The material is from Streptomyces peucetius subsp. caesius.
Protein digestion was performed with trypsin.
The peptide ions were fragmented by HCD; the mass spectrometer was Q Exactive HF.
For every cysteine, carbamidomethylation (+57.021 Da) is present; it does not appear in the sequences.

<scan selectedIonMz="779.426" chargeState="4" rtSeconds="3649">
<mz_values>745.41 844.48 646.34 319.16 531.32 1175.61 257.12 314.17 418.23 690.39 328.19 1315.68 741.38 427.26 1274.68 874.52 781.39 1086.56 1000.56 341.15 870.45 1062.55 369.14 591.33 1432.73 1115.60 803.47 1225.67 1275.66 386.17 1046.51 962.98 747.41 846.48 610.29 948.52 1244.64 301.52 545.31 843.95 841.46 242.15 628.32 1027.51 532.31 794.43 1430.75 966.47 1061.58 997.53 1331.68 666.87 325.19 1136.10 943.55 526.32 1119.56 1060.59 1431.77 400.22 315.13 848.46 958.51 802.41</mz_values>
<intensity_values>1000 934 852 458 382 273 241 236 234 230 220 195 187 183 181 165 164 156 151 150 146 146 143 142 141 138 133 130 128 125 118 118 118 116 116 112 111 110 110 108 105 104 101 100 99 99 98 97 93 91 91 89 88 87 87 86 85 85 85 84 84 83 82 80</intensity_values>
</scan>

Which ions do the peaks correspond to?
m/z 319.16: y3
m/z 418.23: y4
m/z 531.32: y5
m/z 646.34: y6
m/z 745.41: y7
m/z 844.48: y8
m/z 943.55: y9
m/z 1000.56: y10
m/z 1115.60: y11
m/z 1244.64: y12
m/z 1315.68: y13
m/z 257.12: b3
m/z 386.17: b4
m/z 997.53: b11
m/z 794.43: b16^2
m/z 843.95: b17^2
m/z 1086.56: b22^2
m/z 1136.10: b23^2
m/z 400.22: y4-18
m/z 628.32: y6-18
m/z 369.14: b4-17
m/z 610.29: b7-17
m/z 242.15: int(LGA)
m/z 314.17: int(AEL)
m/z 315.13: int(NAE)
m/z 328.19: int(VDL)
m/z 427.26: int(VVDL)
m/z 591.33: int(PKDHI)
m/z 690.39: int(PKDHIV)

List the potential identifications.
ANAELGALTGVPKDHIVIAEDGVVVDLVDGK - almost certain, 99%

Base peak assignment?
m/z 745.41 is assigned as y7, that is, the last 7 residues (VDLVDGK), charge 1+.

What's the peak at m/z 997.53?
m/z 997.53 is identified as b11, representing the first 11 residues (ANAELGALTGV), charge 1+.